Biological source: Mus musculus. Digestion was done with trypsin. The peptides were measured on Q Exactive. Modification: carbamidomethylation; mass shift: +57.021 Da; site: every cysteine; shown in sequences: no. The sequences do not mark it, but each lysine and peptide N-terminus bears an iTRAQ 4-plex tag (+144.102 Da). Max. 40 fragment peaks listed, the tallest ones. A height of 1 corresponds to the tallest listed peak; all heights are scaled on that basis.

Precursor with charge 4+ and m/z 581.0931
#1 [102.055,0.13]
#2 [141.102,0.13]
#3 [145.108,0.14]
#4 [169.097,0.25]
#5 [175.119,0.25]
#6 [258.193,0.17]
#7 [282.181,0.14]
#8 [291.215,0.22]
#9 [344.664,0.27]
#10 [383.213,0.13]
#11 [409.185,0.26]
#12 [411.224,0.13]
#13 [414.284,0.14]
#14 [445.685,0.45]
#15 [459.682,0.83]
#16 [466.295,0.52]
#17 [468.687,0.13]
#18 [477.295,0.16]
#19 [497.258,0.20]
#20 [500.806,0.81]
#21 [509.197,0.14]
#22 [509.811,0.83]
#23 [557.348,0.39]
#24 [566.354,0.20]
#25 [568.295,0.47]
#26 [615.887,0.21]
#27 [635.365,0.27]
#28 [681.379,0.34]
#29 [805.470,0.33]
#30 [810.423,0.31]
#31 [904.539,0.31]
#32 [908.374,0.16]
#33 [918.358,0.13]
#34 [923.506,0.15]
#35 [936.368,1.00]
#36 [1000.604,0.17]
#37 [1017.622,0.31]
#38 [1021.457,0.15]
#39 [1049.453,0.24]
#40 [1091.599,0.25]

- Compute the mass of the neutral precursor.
  Applying (m/z − 1.00728) × 4 yields 2320.343 Da.

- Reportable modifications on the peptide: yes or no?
  None to report.

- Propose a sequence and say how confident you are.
  KISSVQSIVPALEIANAHR
P(correct): 99%
Alternative assignments: none found

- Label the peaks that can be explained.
  175.119 (y1) | 383.213 (y3) | 497.258 (y4) | 568.295 (y5) | 681.379 (y6) | 810.423 (y7) | 923.506 (y8) | 1091.599 (y10) | 466.295 (b6^2+) | 509.811 (b7^2+) | 566.354 (b8^2+) | 615.887 (b9^2+) | 1000.604 (b7-H2O) | 500.806 (b7-H2O^2+) | 557.348 (b8-H2O^2+) | 904.539 (b15-NH3^2+) | 141.102 (int PA-CO) | 169.097 (int PA) | 282.181 (int PAL) | 411.224 (int PALE) | 102.055 (Imm-E) | 145.108 (cleaved tag)

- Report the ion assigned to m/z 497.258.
  m/z 497.258, ion y4, the last 4 residues (NAHR), charge 1+.

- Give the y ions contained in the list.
  y1, y3, y4, y5, y6, y7, y8 and y10.

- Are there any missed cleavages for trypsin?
  Count: 1. Location: after K1.

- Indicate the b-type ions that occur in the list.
  b6, b7, b8 and b9.